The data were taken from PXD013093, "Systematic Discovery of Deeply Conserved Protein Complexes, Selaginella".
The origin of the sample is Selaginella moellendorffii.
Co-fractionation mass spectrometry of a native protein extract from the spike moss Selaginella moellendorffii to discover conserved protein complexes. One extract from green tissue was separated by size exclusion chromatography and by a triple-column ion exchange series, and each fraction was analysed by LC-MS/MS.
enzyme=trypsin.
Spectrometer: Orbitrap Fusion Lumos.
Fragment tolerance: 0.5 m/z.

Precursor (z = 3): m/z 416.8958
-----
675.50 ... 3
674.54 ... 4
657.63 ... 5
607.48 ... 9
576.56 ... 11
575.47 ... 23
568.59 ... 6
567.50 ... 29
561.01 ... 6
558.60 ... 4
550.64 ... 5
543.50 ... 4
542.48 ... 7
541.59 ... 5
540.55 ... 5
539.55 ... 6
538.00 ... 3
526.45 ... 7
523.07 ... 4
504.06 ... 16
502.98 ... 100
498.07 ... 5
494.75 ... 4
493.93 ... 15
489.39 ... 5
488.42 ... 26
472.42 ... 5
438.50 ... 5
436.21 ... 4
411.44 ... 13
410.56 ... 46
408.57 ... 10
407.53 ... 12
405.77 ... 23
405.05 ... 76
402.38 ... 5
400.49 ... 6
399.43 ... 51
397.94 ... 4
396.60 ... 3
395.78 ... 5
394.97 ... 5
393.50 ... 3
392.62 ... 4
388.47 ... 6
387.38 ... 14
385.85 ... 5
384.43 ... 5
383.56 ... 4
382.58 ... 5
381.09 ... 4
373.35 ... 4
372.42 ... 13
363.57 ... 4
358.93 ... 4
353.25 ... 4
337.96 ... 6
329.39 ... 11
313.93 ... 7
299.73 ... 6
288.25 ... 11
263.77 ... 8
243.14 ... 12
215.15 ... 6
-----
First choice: KREEMSTVLR
Estimated probability: 98%
Competing matches: none
Mods: none
Elemental formula: C51H93N17O17S
Matched intensity: 14%
Backbone bonds with an ion: 3 of 9
Observed mass: 1247.666 Da
Fragment ions: 288.25: y2 or y5(2+), 372.42: b6-H2O(2+), 387.38: y3, 488.42: y4, 489.39: y4 13C, 575.47: y5, 576.56: y5 13C, 674.54: b5